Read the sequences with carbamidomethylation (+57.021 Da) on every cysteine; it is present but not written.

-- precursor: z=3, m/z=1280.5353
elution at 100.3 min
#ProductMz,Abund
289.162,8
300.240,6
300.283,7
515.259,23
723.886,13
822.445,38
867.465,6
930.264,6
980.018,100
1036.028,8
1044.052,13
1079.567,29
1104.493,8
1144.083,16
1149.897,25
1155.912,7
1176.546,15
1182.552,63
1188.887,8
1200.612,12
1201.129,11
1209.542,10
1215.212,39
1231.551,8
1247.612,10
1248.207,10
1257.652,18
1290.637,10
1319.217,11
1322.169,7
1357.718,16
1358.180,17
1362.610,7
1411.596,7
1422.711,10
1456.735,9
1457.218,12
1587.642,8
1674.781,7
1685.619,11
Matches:
  KS[Phospho]AS[Phospho]S[Phospho]ES[Phospho]EAENLEAQPQSTVRPEEIPPIPENR (uncertain, 55%)
Annotation: 980.018 (y17++) | 822.445 (y7+) | 1079.567 (y19++) | 515.259 (y4+) | 1257.652 (y22++) | 1144.083 (y20++) | 723.886 (y12++) | 1044.052 (y18++) | 1200.612 (y21++) | 1456.735 (y26-H3PO4++) | 1188.887 (b20-NH3++) | 289.162 (y2+) | 1322.169 (y23++) | 867.465 (y15++)

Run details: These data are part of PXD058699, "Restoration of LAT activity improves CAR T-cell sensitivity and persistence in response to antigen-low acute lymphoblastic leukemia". The sample is from Homo sapiens. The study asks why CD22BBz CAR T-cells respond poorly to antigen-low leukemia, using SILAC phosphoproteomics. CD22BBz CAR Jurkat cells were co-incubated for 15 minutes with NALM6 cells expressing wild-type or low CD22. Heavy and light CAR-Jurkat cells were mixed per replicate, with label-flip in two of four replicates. Experimental condition: strain: Jurkat (CD22BBz CAR clone) co-incubated with NALM6; material: cells; time: 15 min co-incubation; extract: phosphopeptides (TiO2 and Fe-NTA enrichment); fraction: high pH fraction 5. Digested with trypsin. Peptides were fragmented with HCD and the spectra were recorded on Q Exactive HF-X.